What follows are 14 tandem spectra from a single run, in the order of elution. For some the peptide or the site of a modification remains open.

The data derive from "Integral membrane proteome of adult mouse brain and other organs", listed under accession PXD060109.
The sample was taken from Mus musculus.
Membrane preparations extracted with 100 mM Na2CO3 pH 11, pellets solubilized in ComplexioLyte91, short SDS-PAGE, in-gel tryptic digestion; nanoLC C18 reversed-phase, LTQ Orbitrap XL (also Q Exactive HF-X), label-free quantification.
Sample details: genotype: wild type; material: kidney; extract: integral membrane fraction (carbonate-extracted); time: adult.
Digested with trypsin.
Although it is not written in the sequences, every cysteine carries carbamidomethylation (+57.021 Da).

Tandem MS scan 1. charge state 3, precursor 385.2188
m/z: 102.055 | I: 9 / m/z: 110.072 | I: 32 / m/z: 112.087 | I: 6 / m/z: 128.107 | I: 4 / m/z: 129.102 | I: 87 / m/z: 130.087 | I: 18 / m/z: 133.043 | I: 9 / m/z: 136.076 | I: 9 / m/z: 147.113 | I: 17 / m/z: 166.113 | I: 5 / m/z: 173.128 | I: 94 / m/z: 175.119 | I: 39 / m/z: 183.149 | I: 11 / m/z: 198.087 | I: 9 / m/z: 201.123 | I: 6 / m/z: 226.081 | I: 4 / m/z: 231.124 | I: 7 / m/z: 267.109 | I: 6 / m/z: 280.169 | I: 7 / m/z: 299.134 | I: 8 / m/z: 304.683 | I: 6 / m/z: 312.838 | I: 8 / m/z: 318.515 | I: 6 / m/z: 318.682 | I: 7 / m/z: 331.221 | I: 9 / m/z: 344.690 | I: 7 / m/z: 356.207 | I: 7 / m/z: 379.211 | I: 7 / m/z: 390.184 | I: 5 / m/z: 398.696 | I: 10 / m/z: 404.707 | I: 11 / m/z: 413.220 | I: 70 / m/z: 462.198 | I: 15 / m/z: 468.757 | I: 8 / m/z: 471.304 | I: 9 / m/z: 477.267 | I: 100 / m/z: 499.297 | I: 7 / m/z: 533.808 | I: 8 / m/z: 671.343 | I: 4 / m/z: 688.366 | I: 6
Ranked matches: {"SIKHEVERR": "99%"}
Formula: C48H84N18O15; Matched intensity: 63%; Cleavages seen: 7 of 8; Protein's organism: Mus musculus; Observed mass: 1152.635 Da
Labelled peaks:
m/z 477.267: y7(2+)
m/z 173.128: a2
m/z 413.220: y6(2+)
m/z 175.119: y1
m/z 110.072: Imm-H
m/z 404.707: y6-NH3(2+)
m/z 102.055: Imm-E
m/z 331.221: y2
m/z 468.757: y7-NH3(2+)
m/z 533.808: y8(2+)
m/z 280.169: y4(2+)
m/z 344.690: y5(2+)
m/z 356.207: y8(3+)
m/z 112.087: Imm-R-NH3
m/z 201.123: b2
m/z 688.366: y5
m/z 267.109: HE internal
m/z 318.515: y7(3+)
m/z 166.113: y2(2+)
m/z 671.343: y5-NH3

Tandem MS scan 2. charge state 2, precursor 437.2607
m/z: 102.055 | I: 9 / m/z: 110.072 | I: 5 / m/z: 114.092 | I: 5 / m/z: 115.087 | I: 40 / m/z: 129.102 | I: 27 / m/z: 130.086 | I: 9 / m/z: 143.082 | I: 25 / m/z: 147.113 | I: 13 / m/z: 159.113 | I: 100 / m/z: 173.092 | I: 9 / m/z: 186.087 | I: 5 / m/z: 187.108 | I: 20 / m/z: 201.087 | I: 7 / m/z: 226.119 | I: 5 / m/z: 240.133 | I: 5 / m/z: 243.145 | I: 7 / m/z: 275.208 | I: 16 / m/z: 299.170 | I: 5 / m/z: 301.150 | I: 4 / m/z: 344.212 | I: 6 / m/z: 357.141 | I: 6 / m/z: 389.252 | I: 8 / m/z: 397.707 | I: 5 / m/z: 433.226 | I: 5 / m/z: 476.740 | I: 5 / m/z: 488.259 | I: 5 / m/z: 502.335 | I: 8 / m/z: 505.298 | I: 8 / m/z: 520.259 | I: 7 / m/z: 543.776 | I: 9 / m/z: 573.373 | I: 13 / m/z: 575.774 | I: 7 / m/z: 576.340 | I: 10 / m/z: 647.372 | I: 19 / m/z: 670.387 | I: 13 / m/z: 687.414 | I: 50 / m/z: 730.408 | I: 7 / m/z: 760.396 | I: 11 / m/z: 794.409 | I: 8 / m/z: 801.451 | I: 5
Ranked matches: {"SVNALNKK": "99%"}
Formula: C37H68N12O12; Matched intensity: 57%; Cleavages seen: 6 of 7; Observed mass: 872.507 Da
Labelled peaks:
m/z 159.113: a2
m/z 687.414: y6
m/z 129.102: y1-H2O
m/z 187.108: b2
m/z 275.208: y2
m/z 670.387: y6-NH3
m/z 147.113: y1
m/z 573.373: y5
m/z 130.086: y1-NH3
m/z 389.252: y3
m/z 502.335: y4
m/z 243.145: NK internal
m/z 344.212: y6(2+)
m/z 186.087: NA internal
m/z 299.170: NAL internal
m/z 301.150: b3
Likely interfering peptide: AAESSAM(+15.99)AATEKK [z=3] - b2 143.082, y4 505.298, y5 576.340, y6 647.372, y7 794.409

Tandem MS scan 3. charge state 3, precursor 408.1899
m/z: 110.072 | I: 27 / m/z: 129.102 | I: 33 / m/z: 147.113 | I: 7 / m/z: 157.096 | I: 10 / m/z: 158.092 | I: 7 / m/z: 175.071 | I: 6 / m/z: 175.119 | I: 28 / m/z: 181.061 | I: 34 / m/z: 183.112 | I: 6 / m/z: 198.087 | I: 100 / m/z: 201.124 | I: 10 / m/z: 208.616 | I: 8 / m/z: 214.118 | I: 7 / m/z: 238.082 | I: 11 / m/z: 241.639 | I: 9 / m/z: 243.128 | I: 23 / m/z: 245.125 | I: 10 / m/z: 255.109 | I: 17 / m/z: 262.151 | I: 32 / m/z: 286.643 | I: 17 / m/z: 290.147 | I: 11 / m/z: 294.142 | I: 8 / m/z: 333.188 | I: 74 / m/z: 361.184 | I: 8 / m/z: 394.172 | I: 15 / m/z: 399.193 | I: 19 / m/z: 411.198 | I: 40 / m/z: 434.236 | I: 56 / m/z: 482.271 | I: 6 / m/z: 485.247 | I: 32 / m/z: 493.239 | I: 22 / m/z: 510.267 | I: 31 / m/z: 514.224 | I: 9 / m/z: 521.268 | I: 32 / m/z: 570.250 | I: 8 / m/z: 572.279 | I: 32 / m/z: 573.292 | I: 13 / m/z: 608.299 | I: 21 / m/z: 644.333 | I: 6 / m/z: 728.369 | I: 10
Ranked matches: {"TM(+15.99)GCLATTHSK": "90%"}
Formula: C48H83N15O18S2; Matched intensity: 10%; Cleavages seen: 3 of 10; Protein's organism: Mus musculus; Observed mass: 1221.548 Da
Labelled peaks:
m/z 129.102: y1-H2O
m/z 110.072: Imm-H
m/z 573.292: y5
m/z 147.113: y1
m/z 644.333: y6

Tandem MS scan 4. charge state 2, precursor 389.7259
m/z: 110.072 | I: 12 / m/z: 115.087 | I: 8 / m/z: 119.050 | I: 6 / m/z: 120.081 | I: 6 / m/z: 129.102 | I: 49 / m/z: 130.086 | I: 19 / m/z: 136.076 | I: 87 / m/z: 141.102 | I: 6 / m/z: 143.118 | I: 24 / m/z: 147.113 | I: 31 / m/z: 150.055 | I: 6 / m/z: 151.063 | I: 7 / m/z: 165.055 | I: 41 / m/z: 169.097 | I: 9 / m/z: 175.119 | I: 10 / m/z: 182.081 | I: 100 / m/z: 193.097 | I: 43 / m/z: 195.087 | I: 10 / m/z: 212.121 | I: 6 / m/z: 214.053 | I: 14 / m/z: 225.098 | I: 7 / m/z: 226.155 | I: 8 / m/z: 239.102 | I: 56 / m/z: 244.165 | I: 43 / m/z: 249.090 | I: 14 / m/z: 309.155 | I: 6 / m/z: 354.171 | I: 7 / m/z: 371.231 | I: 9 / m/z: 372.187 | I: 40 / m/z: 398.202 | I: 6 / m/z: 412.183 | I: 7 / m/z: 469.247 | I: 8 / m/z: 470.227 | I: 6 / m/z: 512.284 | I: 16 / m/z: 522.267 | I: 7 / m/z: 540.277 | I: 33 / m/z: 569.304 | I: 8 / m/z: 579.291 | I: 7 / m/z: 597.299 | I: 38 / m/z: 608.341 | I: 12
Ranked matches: {"AVSIFNK": "40%", "AVDAFKK": "20%"}
More than one peptide fits the precursor and some of the fragments.
Observed mass: 777.437 Da
Labelled peaks under the best match:
m/z 129.102: y1-H2O
m/z 147.113: y1
m/z 143.118: a2
m/z 130.086: y1-NH3
m/z 608.341: y5
m/z 371.231: b4
m/z 120.081: Imm-F

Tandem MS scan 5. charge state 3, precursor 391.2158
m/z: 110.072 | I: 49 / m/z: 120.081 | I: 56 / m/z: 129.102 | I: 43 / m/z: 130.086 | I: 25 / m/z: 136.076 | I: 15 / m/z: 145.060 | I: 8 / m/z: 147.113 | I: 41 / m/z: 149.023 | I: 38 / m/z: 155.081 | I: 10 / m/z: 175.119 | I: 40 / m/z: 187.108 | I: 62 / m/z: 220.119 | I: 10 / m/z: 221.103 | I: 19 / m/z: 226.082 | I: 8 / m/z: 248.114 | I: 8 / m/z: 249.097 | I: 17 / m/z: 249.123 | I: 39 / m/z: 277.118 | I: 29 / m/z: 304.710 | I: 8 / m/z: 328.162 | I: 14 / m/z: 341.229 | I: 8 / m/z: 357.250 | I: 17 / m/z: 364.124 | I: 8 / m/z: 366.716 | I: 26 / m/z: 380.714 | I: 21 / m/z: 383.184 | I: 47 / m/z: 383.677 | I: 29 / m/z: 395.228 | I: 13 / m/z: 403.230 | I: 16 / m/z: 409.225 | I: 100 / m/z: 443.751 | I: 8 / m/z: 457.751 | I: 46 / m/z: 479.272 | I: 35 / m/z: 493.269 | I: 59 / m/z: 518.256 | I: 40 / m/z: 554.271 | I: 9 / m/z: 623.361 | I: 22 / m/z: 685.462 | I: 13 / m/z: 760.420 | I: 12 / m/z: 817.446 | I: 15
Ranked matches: {"ALRPGQHGPAPA": "99%"}
Formula: C51H82N18O14; Matched intensity: 36%; Cleavages seen: 6 of 11; Protein's organism: Mus musculus; Observed mass: 1170.626 Da
Labelled peaks:
m/z 409.225: b8(2+)
m/z 187.108: y2
m/z 493.269: b10(2+)
m/z 110.072: Imm-H
m/z 457.751: b9(2+)
m/z 623.361: b6
m/z 380.714: b7(2+)
m/z 817.446: b8
m/z 760.420: b7
m/z 341.229: b3

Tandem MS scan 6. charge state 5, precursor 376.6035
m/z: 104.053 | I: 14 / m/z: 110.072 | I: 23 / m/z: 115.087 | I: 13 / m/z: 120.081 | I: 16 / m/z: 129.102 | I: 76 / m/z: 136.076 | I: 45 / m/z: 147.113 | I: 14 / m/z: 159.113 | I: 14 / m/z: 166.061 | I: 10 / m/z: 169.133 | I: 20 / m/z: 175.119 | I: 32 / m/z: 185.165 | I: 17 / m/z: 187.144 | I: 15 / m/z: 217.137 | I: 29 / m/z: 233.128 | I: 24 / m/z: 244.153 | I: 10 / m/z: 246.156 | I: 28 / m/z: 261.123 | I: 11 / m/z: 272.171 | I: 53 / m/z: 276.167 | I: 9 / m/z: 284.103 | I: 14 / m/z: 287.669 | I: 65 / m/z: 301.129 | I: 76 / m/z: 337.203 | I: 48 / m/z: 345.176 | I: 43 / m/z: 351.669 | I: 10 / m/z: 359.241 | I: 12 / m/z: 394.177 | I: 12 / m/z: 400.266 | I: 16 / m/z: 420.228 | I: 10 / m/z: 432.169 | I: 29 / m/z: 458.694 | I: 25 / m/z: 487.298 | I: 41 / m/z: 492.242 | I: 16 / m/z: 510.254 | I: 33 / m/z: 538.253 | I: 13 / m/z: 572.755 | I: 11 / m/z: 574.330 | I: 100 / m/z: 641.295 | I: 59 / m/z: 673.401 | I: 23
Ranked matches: {"YHMATKPYTIVSSKPR": "99%"}
Formula: C85H135N23O23S; Matched intensity: 55%; Cleavages seen: 8 of 15; Protein's organism: Mus musculus; Observed mass: 1877.981 Da
Labelled peaks:
m/z 574.330: y5
m/z 301.129: b2
m/z 287.669: y5(2+)
m/z 272.171: y2
m/z 337.203: y6(2+)
m/z 136.076: Imm-Y
m/z 487.298: y4
m/z 175.119: y1
m/z 432.169: b3
m/z 233.128: PY-CO internal
m/z 673.401: y6
m/z 110.072: Imm-H
m/z 400.266: y3
m/z 104.053: Imm-M
m/z 538.253: b9-H2O(2+)
m/z 261.123: PY internal
m/z 244.153: y4(2+)

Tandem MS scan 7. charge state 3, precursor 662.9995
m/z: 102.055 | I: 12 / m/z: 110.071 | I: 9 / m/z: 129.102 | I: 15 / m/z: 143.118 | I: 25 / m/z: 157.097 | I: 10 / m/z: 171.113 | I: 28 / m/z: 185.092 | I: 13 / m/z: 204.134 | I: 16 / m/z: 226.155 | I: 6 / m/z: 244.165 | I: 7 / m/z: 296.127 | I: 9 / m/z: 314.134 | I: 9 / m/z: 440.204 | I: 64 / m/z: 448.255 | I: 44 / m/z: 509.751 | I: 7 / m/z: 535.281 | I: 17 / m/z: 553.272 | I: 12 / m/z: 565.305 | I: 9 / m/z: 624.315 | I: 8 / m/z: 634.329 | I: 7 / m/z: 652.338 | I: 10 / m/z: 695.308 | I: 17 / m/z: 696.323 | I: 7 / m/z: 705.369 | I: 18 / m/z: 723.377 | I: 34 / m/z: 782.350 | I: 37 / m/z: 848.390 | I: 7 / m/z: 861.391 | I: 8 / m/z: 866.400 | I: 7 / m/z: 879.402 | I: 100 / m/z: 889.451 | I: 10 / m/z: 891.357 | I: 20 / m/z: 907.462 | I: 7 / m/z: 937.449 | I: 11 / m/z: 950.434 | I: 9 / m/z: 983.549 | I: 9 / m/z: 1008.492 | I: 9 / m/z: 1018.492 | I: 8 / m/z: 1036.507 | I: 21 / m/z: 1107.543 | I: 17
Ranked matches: {"GRSESQMDITDINAPKPK": "60%"}
Observed mass: 1985.977 Da
Labelled peaks:
m/z 891.357: b8
m/z 129.102: y1-H2O
m/z 102.055: Imm-E
m/z 983.549: y9
m/z 244.165: y2
m/z 226.155: y2-H2O
Likely interfering peptide: VASVAHSAPSEAPSCSPFGK [z=3] - b2 171.113, y2 204.134, y4 448.255, b7 652.338, b8 723.377, y7 782.350, y8 879.402, b10 907.462, y9 950.434, b11 1036.507, b12 1107.543

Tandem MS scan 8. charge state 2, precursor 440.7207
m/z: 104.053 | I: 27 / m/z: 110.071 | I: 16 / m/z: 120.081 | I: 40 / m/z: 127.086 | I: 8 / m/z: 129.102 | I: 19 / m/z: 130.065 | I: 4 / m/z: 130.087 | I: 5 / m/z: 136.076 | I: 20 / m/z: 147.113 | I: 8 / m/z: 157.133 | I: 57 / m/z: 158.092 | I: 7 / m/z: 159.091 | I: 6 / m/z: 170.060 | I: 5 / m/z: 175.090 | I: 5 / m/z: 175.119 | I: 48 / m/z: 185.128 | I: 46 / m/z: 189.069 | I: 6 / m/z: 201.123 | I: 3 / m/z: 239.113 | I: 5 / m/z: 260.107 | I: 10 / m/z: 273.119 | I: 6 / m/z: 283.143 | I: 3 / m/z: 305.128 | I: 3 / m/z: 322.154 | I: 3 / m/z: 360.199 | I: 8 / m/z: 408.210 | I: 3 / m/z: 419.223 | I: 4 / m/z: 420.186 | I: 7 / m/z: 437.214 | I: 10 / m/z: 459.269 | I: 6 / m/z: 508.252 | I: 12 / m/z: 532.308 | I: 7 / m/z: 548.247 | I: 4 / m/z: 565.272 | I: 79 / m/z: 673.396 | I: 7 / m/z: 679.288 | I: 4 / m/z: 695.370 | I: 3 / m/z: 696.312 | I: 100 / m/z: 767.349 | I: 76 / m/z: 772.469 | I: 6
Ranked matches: {"IAMGAFDR": "99%"}
Formula: C38H61N11O11S; Matched intensity: 78%; Cleavages seen: 6 of 7; Protein's organism: Mus musculus; Observed mass: 879.427 Da
Labelled peaks:
m/z 696.312: y6
m/z 565.272: y5
m/z 767.349: y7
m/z 157.133: a2
m/z 175.119: y1
m/z 185.128: b2
m/z 120.081: Imm-F
m/z 104.053: Imm-M
m/z 508.252: y4
m/z 437.214: y3
m/z 260.107: AMG internal
m/z 158.092: y1-NH3
m/z 420.186: y3-NH3
m/z 189.069: MG internal
m/z 273.119: y2-NH3
m/z 679.288: y6-NH3
m/z 548.247: y5-NH3
m/z 283.143: y5(2+)
Likely interfering peptide: FYTHVTIVGQR [z=3] - y3 360.199, y4 459.269, y6 673.396, y7 772.469

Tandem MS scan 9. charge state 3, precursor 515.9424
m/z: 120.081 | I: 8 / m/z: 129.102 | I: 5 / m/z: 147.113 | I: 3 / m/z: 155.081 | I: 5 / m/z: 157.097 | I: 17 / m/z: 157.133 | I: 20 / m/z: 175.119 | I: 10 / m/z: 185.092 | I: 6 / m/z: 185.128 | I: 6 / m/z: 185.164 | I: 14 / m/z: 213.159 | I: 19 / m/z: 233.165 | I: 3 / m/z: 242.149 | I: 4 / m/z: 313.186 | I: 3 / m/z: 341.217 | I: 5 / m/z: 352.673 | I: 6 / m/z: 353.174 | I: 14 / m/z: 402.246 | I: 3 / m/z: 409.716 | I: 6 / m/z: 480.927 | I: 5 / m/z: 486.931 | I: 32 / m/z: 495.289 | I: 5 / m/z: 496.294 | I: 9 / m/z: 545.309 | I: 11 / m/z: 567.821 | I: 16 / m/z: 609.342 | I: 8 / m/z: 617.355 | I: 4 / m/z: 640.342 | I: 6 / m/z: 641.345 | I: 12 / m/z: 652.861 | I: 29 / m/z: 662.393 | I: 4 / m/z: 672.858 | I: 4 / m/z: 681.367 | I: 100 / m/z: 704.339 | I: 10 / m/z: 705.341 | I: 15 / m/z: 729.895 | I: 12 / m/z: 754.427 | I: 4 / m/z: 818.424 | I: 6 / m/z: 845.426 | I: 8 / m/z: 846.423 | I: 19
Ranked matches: {"SPGSQGVRDFIVQR": "99%"}
Formula: C66H108N22O21; Matched intensity: 60%; Cleavages seen: 8 of 13; Protein's organism: Mus musculus; Observed mass: 1544.805 Da
Labelled peaks:
m/z 681.367: y12(2+)
m/z 486.931: y13(3+)
m/z 652.861: y11(2+)
m/z 213.159: IV internal
m/z 157.097: a2
m/z 185.164: IV-CO internal
m/z 729.895: y13(2+)
m/z 545.309: y9(2+)
m/z 175.119: y1
m/z 120.081: Imm-F
m/z 609.342: y10(2+)
m/z 185.092: b2
m/z 341.217: IVQ internal
m/z 155.081: PG internal
m/z 662.393: y5
m/z 672.858: y12-NH3(2+)
m/z 402.246: y3

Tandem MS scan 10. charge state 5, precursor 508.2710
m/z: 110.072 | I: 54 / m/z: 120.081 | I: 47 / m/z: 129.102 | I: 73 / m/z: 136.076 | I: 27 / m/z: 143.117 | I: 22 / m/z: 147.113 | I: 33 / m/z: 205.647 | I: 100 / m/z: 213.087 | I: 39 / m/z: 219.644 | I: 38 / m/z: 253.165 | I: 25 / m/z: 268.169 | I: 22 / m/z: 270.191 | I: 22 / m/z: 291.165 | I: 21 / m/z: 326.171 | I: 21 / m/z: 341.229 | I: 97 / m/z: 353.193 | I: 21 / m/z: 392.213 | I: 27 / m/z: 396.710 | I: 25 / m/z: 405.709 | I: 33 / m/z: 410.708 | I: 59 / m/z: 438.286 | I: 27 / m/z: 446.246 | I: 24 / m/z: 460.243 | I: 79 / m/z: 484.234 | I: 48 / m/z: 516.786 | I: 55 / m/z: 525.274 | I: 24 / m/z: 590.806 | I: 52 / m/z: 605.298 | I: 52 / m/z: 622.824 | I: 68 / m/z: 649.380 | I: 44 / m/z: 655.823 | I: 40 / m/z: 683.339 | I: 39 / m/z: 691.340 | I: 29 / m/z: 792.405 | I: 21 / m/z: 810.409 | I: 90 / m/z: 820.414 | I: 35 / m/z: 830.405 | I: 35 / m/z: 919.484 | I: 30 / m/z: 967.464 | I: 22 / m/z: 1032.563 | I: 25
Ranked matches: {"LGFHEVHVLPDINQKPQAEHTK": "90%"}
Formula: C114H177N33O33; Matched intensity: 52%; Cleavages seen: 7 of 21; Protein's organism: Mus musculus; Observed mass: 2536.319 Da
Labelled peaks:
m/z 810.409: y7
m/z 460.243: b8(2+)
m/z 129.102: y1-H2O
m/z 622.824: b11(2+)
m/z 410.708: b7(2+)
m/z 516.786: b9(2+)
m/z 110.072: Imm-H
m/z 590.806: y10(2+)
m/z 120.081: Imm-F
m/z 213.087: PD internal
m/z 820.414: b7
m/z 147.113: y1
m/z 405.709: y7(2+)
m/z 919.484: b8
m/z 1032.563: b9
m/z 525.274: y9-NH3(2+)
m/z 143.117: a2
m/z 792.405: y7-H2O
m/z 326.171: LPD internal
Likely interfering peptide: LRAPPNATLEHFYQTSGK [z=4] - b2 270.191, y3 291.165, b3 341.229, y4 392.213, b6 649.380, y6 683.339, y7 830.405, y8 967.464

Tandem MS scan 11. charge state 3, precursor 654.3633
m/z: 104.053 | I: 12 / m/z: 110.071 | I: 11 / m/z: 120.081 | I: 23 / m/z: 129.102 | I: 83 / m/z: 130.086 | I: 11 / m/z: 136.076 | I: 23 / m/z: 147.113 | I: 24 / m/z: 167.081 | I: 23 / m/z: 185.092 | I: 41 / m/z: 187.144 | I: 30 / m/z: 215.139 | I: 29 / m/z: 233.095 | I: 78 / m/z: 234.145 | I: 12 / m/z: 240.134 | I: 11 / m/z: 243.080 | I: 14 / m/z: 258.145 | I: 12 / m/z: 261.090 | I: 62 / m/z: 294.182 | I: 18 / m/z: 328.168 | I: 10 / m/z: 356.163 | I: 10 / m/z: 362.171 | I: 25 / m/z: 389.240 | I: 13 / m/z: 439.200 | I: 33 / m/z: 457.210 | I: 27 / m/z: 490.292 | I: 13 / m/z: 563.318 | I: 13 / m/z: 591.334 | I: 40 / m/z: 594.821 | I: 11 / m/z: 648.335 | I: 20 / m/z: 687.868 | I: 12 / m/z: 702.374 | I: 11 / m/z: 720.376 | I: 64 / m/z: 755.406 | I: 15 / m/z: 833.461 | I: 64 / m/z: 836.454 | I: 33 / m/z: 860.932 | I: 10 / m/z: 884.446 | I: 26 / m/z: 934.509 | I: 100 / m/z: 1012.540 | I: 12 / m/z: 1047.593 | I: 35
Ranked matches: {"INRIEEEKISMASLLSK": "90%"}
Formula: C84H149N23O28S; Matched intensity: 22%; Cleavages seen: 6 of 16; Protein's organism: Mus musculus; Observed mass: 1960.068 Da
Labelled peaks:
m/z 129.102: y1-H2O
m/z 836.454: y8
m/z 884.446: b7
m/z 147.113: y1
m/z 755.406: b6
m/z 563.318: b9(2+)
m/z 1012.540: b8
m/z 234.145: y2
m/z 104.053: Imm-M
m/z 130.086: y1-NH3

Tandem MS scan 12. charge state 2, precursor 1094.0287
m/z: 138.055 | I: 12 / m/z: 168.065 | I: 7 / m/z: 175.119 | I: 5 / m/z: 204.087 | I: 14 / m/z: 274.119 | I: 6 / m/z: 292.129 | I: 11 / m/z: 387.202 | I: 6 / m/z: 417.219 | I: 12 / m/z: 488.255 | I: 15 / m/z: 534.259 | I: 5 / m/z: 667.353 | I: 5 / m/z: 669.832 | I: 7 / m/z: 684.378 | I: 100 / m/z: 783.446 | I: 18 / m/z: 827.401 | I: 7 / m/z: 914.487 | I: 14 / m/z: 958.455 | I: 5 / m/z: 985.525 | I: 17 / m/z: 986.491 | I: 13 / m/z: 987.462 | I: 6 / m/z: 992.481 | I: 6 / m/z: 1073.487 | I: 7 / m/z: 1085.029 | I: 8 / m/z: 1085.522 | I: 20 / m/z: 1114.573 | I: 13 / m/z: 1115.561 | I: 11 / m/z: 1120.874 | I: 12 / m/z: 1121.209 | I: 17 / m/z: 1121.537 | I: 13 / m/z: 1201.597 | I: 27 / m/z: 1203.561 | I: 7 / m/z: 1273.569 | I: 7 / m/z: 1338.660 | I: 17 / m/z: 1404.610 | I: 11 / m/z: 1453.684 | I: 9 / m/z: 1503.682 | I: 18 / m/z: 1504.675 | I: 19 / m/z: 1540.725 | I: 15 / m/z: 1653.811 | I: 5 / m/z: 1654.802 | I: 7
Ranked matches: {"GFSLELSDHSEAMVPVAGQGR": "99%"}
Formula: C93H147N27O32S; Matched intensity: 77%; Cleavages seen: 14 of 20; Protein's organism: Mus musculus; Observed mass: 2186.043 Da
Labelled peaks:
m/z 684.378: y7
m/z 1201.597: y12
m/z 1085.522: parent-NH3(2+)
m/z 1504.675: b14+i
m/z 783.446: y8
m/z 1503.682: b14
m/z 1338.660: y13
m/z 985.525: y10
m/z 488.255: y5
m/z 1540.725: y15
m/z 914.487: y9
m/z 1114.573: y11
m/z 417.219: y4
m/z 292.129: b3
m/z 1404.610: b13
m/z 1453.684: y14
m/z 1085.029: parent-H2O(2+)
m/z 1073.487: b10
m/z 1273.569: b12
m/z 669.832: y13(2+)
m/z 1654.802: y16+i
m/z 827.401: y16(2+)
m/z 387.202: b4-H2O
m/z 274.119: b3-H2O
m/z 667.353: y7-NH3
m/z 534.259: b5
m/z 175.119: y1
m/z 1653.811: y16

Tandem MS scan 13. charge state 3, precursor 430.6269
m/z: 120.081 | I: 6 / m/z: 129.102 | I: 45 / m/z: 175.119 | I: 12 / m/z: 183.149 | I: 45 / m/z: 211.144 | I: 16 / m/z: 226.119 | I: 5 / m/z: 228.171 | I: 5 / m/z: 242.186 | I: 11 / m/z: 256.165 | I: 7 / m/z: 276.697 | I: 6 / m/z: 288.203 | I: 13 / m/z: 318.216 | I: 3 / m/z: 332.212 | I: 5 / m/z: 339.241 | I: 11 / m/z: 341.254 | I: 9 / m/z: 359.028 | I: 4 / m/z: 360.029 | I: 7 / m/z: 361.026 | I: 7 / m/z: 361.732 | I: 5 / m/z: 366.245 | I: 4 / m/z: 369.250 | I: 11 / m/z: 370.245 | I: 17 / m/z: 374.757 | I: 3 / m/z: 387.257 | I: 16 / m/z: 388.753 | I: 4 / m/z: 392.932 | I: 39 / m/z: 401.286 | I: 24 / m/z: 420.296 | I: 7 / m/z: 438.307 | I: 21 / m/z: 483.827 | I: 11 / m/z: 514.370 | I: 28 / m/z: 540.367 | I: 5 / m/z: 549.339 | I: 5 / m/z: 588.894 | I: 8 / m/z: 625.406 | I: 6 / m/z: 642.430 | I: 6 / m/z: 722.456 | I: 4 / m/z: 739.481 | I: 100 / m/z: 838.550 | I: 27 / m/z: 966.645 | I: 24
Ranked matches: {"IPIKVPQLILR": "99%"}
Formula: C62H112N16O13; Matched intensity: 77%; Cleavages seen: 10 of 10; Protein's organism: Mus musculus; Observed mass: 1288.859 Da
Labelled peaks:
m/z 739.481: y6
m/z 183.149: a2
m/z 392.932: y10(3+)
m/z 514.370: y4
m/z 838.550: y7
m/z 966.645: y8
m/z 401.286: y3
m/z 438.307: PIKV internal
m/z 370.245: y6(2+)
m/z 211.144: b2
m/z 288.203: y2
m/z 175.119: y1
m/z 242.186: IK internal
m/z 483.827: y8(2+)
m/z 339.241: PIK internal
m/z 341.254: IKV internal
m/z 588.894: y10(2+)
m/z 642.430: y5
m/z 625.406: y5-NH3
m/z 540.367: y9(2+)
m/z 226.119: PQ internal
m/z 228.171: KV internal
m/z 361.732: y6-NH3(2+)
m/z 388.753: b7(2+)
m/z 722.456: y6-NH3

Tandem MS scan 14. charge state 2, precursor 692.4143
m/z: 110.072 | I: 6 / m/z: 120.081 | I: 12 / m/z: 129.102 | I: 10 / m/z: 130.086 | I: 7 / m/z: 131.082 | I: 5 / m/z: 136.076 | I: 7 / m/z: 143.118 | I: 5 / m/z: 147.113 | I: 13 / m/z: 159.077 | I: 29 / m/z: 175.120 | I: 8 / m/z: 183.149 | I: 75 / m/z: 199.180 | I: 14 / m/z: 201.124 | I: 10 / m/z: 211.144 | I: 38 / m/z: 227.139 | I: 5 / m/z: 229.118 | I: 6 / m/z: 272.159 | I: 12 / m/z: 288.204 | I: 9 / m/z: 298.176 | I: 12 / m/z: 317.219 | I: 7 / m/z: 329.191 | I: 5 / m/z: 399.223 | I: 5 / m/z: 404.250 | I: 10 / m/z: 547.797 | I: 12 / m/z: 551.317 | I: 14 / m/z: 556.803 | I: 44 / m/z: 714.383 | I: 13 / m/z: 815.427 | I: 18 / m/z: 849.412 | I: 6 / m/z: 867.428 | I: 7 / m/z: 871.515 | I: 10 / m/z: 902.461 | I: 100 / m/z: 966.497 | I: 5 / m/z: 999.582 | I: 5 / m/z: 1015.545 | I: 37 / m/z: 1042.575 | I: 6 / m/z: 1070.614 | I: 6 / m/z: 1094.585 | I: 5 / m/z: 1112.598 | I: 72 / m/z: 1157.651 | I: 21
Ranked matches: {"LLSAQDEILLLR": "90%"}
Formula: C62H110N16O19; Matched intensity: 11%; Cleavages seen: 6 of 11; Protein's organism: Mus musculus; Observed mass: 1382.814 Da
Labelled peaks:
m/z 1157.651: y10
m/z 199.180: a2
m/z 871.515: y7
m/z 288.204: y2
m/z 175.120: y1
m/z 1070.614: y9
m/z 966.497: b9-NH3
m/z 999.582: y8
Likely interfering peptide: TGLPLSTYFSAVK [z=2] - y1 147.113, b2 159.077, b3 272.159, y3 317.219, y4 404.250, y5 551.317, y6 714.383, y7 815.427, y8 902.461, y9 1015.545, y10 1112.598